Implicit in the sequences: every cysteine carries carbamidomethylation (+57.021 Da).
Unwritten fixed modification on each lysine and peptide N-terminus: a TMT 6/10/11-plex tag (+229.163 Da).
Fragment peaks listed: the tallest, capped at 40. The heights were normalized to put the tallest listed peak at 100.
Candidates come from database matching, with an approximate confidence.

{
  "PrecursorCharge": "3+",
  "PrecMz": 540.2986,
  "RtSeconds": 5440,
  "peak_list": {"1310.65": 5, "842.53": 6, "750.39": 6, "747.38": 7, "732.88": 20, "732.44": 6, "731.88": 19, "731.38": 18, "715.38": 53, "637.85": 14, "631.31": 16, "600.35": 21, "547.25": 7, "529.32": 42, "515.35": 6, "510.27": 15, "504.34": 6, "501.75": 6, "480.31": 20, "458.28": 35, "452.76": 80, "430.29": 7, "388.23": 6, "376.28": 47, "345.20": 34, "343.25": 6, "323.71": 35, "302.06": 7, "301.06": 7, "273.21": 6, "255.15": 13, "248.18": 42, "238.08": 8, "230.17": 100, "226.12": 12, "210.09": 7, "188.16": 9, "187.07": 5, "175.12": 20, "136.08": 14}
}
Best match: DIAAN(deam)EENRK
Confidence: very strong
Modifications: deamidation on N5
Matched intensity: 64%
Bond coverage: 8 of 9
Neutral mass: 1617.874 Da
What each peak is: 376.28 (y1 +K), 323.71 (y3^2 +NR), 388.23 (y4^2 +E), 452.76 (y5^2 +E), 510.27 (y6^2 +N(deam)), 637.85 (y9^2 +IAA), 345.20 (b1 +D), 458.28 (b2 +I), 529.32 (b3 +A), 600.35 (b4 +A), 715.38 (b5 +N(deam)), 515.35 (y2-NH3), 501.75 (y6-NH3^2), 430.29 (a2), 187.07 (internal AN(deam)), 230.17 (cleaved tag)

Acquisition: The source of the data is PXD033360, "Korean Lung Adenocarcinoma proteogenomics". Source species: Homo sapiens. The protease here was trypsin. Acquired on Q Exactive with HCD.